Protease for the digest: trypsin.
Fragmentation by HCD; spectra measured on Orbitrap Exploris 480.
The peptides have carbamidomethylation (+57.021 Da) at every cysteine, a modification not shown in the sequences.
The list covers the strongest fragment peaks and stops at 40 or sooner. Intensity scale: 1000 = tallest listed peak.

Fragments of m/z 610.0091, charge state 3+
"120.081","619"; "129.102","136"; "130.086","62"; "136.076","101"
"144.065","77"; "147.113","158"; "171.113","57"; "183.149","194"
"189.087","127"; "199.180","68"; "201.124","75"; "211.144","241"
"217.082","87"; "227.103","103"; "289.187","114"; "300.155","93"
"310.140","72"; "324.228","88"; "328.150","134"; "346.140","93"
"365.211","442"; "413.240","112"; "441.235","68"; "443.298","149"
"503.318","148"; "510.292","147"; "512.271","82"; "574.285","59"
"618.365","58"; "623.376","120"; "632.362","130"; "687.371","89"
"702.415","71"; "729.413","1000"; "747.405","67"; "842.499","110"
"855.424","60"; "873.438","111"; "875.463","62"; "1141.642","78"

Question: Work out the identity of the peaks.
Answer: 147.113 [y1 +K], 289.187 [y3 +AA], 503.318 [y5 +TI], 632.362 [y6 +E], 729.413 [y7 +P], 365.211 [y7 2+], 842.499 [y8 +L], 1141.642 [y11 +GEL], 217.082 [b2 +DT], 574.285 [b5 +FPL], 687.371 [b6 +I], 873.438 [b8 +GE], 129.102 [y1-H2O], 130.086 [y1-NH3], 201.124 [y2-NH3], 413.240 [y8-NH3 2+], 346.140 [b3-H2O], 855.424 [b8-H2O], 189.087 [a2], 171.113 [int(IG)], 183.149 [int(PL-CO)], 211.144 [int(PL)], 227.103 [int(PE)], 300.155 [int(IGE)], 310.140 [int(PET-H2O)], 324.228 [int(PLI)], 328.150 [int(PET)], 441.235 [int(LPET)], 510.292 [int(PLIGE)], 512.271 [int(PETIA)], 623.376 [int(PLIGEL)], 120.081 [imm. F]

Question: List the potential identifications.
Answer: DTFPLIGELLPETIAAK
Assignment confidence: 99%

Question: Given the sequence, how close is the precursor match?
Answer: m/z (calc) = 610.0083; error = +1.4 ppm.

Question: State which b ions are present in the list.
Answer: b2, b5, b6 and b8.